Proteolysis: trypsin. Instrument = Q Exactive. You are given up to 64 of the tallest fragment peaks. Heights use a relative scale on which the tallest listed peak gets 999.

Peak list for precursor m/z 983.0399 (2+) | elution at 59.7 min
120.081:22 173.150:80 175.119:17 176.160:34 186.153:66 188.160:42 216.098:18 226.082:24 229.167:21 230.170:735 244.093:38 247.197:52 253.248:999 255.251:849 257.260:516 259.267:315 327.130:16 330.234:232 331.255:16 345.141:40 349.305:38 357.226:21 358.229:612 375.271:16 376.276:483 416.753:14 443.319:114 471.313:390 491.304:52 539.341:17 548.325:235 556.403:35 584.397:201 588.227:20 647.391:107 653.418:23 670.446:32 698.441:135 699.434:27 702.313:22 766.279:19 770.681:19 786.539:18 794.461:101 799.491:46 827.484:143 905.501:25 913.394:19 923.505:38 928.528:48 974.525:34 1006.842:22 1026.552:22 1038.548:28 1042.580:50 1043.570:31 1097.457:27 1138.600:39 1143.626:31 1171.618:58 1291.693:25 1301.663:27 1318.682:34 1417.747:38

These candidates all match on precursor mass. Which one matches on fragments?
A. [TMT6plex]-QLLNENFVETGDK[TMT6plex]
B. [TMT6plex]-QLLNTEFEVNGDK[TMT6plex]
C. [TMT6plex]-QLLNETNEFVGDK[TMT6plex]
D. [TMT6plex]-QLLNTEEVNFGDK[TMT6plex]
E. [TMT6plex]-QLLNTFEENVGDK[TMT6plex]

Candidate C. Matched fragment ions of the b and y series: 10 for A, 10 for B, 17 for C, 10 for D and 11 for E.

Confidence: secure
Peak annotations:
| m/z | ion |
|---|---|
| 376.276 | y1 |
| 491.304 | y2 |
| 548.325 | y3 |
| 647.391 | y4 |
| 794.461 | y5 |
| 923.505 | y6 |
| 1138.600 | y8 |
| 358.229 | b1 |
| 471.313 | b2 |
| 584.397 | b3 |
| 698.441 | b4 |
| 827.484 | b5 |
| 928.528 | b6 |
| 1042.580 | b7 |
| 1171.618 | b8 |
| 1318.682 | b9 |
| 1417.747 | b10 |
| 905.501 | y6-H2O |
| 1301.663 | b9-NH3 |
| 330.234 | a1 |
| 443.319 | a2 |
| 556.403 | a3 |
| 670.446 | a4 |
| 799.491 | a5 |
| 1143.626 | a8 |
| 974.525 | precursor-NH3^2+ |
| 216.098 | internal-TN |
| 226.082 | internal-NE-H2O |
| 244.093 | internal-NE |
| 327.130 | internal-NET-H2O |
| 345.141 | internal-NET |
| 120.081 | F immonium |
| 230.170 | intact tag |